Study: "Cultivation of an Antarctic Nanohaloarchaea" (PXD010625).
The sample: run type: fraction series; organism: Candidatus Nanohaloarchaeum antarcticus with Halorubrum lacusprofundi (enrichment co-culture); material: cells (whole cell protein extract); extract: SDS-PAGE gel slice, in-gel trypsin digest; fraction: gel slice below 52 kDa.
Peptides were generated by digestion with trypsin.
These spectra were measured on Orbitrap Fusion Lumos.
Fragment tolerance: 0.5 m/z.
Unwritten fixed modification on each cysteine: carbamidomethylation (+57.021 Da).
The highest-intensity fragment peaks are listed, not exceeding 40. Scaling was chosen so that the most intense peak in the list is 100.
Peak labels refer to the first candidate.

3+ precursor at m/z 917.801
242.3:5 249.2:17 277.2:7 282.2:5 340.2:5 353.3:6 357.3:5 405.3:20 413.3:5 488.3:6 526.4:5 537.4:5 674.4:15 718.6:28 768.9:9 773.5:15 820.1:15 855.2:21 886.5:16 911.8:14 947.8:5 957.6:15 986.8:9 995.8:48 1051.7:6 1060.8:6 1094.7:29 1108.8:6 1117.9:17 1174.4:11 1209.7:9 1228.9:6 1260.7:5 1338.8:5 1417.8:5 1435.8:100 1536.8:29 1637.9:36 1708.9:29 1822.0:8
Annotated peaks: 488.3 is y4 | 674.4 is y6 +GE | 773.5 is y7 +V | 886.5 is y8 +I | 957.6 is y9 +A | 1094.7 is y10 +H | 1209.7 is y11 +D | 1338.8 is y12 +E | 1435.8 is y13 +P | 718.6 is y13++ | 1536.8 is y14 +T | 768.9 is y14++ | 1637.9 is y15 +T | 1708.9 is y16 +A | 855.2 is y16++ | 1822.0 is y17 +L | 911.8 is y17++ | 995.8 is y19++ +PA | 1117.9 is y21++ +DE | 1174.4 is y22++ +I | 277.2 is b2 +YI | 405.3 is b3 +Q | 1417.8 is y13-H2O | 986.8 is y19-H2O++ | 1108.8 is y21-H2O++ | 249.2 is a2
Call: YIQIDEPALATTPEDHAIVGEALER [very high]
Mods: none; Backbone bonds with an ion: 17 of 24; Precursor neutral mass: 2750.381 Da; Residues the ladder does not order: Y1-I2, D5-E6, P7-A8, G20-E21, A22-R25